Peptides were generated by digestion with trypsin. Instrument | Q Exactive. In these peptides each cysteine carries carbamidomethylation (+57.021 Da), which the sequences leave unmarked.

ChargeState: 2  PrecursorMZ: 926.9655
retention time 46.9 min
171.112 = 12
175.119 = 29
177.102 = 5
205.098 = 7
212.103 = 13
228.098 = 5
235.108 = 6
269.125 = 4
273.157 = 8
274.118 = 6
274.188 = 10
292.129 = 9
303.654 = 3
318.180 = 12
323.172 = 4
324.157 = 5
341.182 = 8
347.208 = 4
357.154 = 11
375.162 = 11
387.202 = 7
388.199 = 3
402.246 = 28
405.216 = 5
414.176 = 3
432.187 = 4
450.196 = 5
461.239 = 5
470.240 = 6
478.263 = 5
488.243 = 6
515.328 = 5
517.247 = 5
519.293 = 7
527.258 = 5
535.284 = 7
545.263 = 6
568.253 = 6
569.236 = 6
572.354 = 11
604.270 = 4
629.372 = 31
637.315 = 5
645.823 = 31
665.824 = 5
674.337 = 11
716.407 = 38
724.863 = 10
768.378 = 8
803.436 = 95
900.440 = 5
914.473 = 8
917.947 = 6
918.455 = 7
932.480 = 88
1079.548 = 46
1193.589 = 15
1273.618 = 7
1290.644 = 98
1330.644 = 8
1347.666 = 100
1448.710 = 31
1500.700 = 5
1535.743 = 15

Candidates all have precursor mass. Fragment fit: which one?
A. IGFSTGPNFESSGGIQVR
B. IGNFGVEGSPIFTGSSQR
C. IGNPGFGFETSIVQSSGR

It's A: IGFSTGPNFESSGGIQVR. Compare the matched b and y ions: 22 for A, 3 for B and 2 for C.

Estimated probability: 99%
Ions assigned:
b2 171.112
y1 175.119
GF-CO internal 177.102
GF internal 205.098
PN internal 212.103
FS internal 235.108
GPN internal 269.125
GFS-H2O internal 274.118
y2 274.188
GFS internal 292.129
b3 318.180
b4-H2O 387.202
y3 402.246
b4 405.216
y4 515.328
y5 572.354
y6 629.372
y12-NH3 2+ 637.315
y12 2+ 645.823
y13-NH3 2+ 665.824
y13 2+ 674.337
y7 716.407
y14 2+ 724.863
y15 2+ 768.378
y8 803.436
y9-H2O 914.473
precursor-NH3 2+ 918.455
y9 932.480
y10 1079.548
y11 1193.589
y12-NH3 1273.618
y12 1290.644
y13-NH3 1330.644
y13 1347.666
y14 1448.710
y15 1535.743